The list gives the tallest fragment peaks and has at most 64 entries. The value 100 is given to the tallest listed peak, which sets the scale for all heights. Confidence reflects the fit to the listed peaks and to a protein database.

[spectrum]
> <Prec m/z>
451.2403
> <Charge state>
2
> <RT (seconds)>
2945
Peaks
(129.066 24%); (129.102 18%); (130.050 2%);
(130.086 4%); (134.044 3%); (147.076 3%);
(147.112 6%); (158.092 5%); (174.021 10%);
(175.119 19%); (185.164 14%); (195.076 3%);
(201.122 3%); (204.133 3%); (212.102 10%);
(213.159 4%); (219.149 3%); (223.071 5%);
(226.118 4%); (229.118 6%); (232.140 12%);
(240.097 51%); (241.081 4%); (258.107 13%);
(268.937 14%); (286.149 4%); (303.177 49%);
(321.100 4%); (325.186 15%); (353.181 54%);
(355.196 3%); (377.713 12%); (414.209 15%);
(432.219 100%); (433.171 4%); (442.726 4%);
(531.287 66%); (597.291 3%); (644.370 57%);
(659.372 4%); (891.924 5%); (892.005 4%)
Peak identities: 175.119 y1; 232.140 y2; 303.177 y3; 432.219 y4; 531.287 y5; 644.370 y6; 258.107 b2; 158.092 y1-NH3; 286.149 y3-NH3; 414.209 y4-H2O; 377.713 y7-H2O^2; 240.097 b2-H2O; 241.081 b2-NH3; 353.181 b3-H2O; 442.726 p-NH3^2; 129.066 internal AG; 185.164 internal LV-CO; 201.122 internal VE-CO; 213.159 internal LV; 229.118 internal VE
Ranked matches:
#1 EQLVEAGR (confident, 99%)
Formula: C37H64N12O14
Monoisotopic mass: 900.4665 Da
Bonds covered: 6 of 7
Observed mass: 900.466 Da

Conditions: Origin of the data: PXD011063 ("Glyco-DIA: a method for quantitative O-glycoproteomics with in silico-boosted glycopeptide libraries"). Derived from Homo sapiens. Digestion was done with trypsin. Data were collected with HCD fragmentation on Orbitrap Fusion.